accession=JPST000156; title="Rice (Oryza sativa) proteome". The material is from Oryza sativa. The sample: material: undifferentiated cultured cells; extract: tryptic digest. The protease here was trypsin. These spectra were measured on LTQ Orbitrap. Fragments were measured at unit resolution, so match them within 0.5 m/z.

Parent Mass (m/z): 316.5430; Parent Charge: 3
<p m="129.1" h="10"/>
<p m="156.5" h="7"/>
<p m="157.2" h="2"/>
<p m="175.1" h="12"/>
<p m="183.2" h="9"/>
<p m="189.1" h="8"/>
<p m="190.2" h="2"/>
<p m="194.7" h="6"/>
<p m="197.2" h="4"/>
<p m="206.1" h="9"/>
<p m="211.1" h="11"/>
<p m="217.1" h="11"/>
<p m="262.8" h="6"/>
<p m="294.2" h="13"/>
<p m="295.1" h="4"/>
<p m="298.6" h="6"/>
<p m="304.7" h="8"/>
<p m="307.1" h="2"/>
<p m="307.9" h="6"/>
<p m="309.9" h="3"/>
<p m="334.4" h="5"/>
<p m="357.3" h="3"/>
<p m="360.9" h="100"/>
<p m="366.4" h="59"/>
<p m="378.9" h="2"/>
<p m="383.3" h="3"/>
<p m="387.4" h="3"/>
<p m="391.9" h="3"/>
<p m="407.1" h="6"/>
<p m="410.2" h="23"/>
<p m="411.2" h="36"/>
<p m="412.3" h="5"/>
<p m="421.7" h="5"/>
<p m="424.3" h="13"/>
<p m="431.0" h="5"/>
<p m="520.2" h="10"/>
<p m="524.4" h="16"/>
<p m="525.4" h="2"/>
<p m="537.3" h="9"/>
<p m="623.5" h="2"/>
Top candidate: KVPVLVHR
Probability correct: 0.99
Molecular formula: C44H78N14O9 | Calculated mass: 946.6076 Da | Mass error: -0.5 ppm | Cleavages seen: 7 of 7 | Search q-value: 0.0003 | Precursor neutral mass: 946.607 Da | Order not fixed by the main ion series: none
Assignments: y2^2+ (156.5) | y1 (175.1) | y3^2+ (206.1) | b2-NH3 (211.1) | y4^2+ (262.8) | y2-H2O (294.2) | y6^2+ (360.9) | b7^2+ (387.4) | y7^2+ (410.2) | y3 (411.2) | y3 iso1 (412.3) | b4 (424.3) | y4 (524.4) | y4 iso1 (525.4) | b5 (537.3) | y5 (623.5)